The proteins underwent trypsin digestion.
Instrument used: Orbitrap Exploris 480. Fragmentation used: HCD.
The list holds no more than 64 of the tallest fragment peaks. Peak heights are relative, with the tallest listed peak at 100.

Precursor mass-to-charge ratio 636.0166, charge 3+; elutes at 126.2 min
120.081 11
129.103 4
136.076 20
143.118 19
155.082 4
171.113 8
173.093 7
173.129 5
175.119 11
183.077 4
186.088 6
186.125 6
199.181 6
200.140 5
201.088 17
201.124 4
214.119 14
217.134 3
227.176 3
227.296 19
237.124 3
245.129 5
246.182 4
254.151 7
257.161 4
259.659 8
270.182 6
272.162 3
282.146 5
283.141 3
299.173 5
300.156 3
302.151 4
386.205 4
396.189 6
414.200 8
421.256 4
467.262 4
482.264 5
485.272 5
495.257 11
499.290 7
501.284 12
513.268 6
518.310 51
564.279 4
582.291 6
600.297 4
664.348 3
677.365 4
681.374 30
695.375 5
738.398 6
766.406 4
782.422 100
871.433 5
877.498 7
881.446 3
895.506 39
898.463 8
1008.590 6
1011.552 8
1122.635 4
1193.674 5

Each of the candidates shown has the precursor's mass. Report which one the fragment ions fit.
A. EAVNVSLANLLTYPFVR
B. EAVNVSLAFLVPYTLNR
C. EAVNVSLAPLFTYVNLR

Option: A; peptide: EAVNVSLANLLTYPFVR. For the b and y ions, the match counts are 17 for A, 8 for B and 8 for C.

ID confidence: firm, 99%
Identified fragments: y1+ = 175.12, y3+ = 421.26, y4+ = 518.31, y4++ = 259.66, y5+ = 681.37, y6+ = 782.42, y7+ = 895.51, y8+ = 1008.59, y9+ = 1122.64, y10+ = 1193.67, b2+ = 201.09, b3+ = 300.16, b4+ = 414.20, b5+ = 513.27, b6+ = 600.30, b9+ = 898.46, b10+ = 1011.55, y2-NH3+ = 257.16, y4-NH3+ = 501.28, y5-NH3+ = 664.35, y7-H2O+ = 877.50, b2-H2O+ = 183.08, b3-H2O+ = 282.15, b4-H2O+ = 396.19, b5-H2O+ = 495.26, b6-H2O+ = 582.29, b7-H2O+ = 695.38, b8-H2O+ = 766.41, b9-NH3+ = 881.45, a2+ = 173.09, a3+ = 272.16, a4+ = 386.21, a5+ = 485.27, internal AV-CO = 143.12, internal AV = 171.11, internal SL-CO = 173.13, internal AN = 186.09, internal VN-CO = 186.13, internal LL-CO = 199.18, internal SL = 201.12, internal VN = 214.12, internal PF-CO = 217.13, internal LL = 227.18, internal PF = 245.13, internal LAN = 299.17, immonium F = 120.08, immonium Y = 136.08